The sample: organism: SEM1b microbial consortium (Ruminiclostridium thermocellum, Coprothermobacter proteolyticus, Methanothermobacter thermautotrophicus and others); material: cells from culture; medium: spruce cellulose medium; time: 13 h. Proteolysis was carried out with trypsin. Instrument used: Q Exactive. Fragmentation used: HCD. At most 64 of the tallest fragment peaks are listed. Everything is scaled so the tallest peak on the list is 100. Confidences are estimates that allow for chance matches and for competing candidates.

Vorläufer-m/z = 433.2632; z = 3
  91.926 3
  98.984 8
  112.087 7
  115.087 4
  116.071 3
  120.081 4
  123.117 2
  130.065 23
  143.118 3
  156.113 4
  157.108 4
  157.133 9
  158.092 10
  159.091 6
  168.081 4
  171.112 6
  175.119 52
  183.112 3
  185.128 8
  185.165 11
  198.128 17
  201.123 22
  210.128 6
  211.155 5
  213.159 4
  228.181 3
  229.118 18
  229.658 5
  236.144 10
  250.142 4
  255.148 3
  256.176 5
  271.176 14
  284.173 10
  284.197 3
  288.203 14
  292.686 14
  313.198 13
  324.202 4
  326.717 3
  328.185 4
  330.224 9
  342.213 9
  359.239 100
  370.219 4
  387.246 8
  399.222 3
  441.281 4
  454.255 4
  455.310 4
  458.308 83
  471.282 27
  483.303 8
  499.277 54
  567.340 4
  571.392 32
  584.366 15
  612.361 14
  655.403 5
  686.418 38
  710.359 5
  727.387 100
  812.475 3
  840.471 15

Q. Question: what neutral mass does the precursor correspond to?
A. Take the m/z, subtract 1.00728, multiply what remains by 3, and you get 1296.768 Da.

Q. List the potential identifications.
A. RVGWLDLVALR
Probability: 99%

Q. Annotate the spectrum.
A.
mz,ion
112.087,immonium R-NH3
120.081,b(2)-NH3++
143.118,internal-VA-CO
157.108,y(1)-H2O
157.133,internal-AL-CO
158.092,y(1)-NH3
159.091,immonium W
171.112,internal-VA
175.119,y(1)
185.128,internal-AL
185.165,internal-LV-CO
201.123,internal-LD-CO
213.159,internal-LV
228.181,a(2)
229.118,internal-LD
229.658,y(4)++
250.142,b(4)++
256.176,b(2)
271.176,y(2)-NH3
284.197,internal-LVA
288.203,y(2)
313.198,b(3)
328.185,internal-DLV
342.213,y(3)-NH3
359.239,y(3)
399.222,internal-DLVA
441.281,y(4)-NH3
458.308,y(4)
471.282,a(4)
499.277,b(4)
571.392,y(5)
584.366,a(5)
612.361,b(5)
686.418,y(6)
710.359,b(6)-NH3
727.387,b(6)
812.475,a(7)
840.471,b(7)

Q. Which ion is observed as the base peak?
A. m/z 359.239 is y(3): the last 3 residues (ALR), charge 1+.